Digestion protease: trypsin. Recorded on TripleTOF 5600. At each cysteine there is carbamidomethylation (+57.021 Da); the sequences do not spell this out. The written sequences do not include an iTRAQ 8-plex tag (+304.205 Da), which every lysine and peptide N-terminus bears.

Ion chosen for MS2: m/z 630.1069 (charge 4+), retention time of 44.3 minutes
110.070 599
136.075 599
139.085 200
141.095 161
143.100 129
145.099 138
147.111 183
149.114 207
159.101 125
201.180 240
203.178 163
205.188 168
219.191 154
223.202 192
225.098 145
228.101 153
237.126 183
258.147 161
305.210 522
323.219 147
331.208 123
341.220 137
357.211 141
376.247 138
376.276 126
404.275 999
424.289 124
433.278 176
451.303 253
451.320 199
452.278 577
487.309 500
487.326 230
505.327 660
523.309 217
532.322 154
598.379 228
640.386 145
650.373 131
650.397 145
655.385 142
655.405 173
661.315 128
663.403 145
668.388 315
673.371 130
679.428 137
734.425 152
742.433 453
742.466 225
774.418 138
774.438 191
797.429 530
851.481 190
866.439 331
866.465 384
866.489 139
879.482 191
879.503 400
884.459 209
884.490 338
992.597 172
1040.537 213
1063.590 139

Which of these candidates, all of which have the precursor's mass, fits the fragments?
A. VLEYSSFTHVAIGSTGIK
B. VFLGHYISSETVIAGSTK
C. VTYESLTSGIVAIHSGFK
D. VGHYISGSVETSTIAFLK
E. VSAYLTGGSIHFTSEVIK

Which one? C, VTYESLTSGIVAIHSGFK.

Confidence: secure
Peak identities: {"110.070": "imm(H)", "136.075": "imm(Y)", "225.098": "int HS", "305.210": "cleaved tag", "357.211": "int SGIV", "404.275": "b1+", "451.320": "y1+", "487.326": "b2-H2O+", "505.327": "b2+", "523.309": "y7-H2O++", "532.322": "y7++", "598.379": "y2+", "640.386": "a3+", "650.373": "b3-H2O+", "655.405": "y3+", "668.388": "b3+", "742.433": "y4+", "797.429": "b4+", "866.465": "b5-H2O+", "879.482": "b14-H2O++", "879.503": "y5+", "884.459": "b5+", "992.597": "y6+"}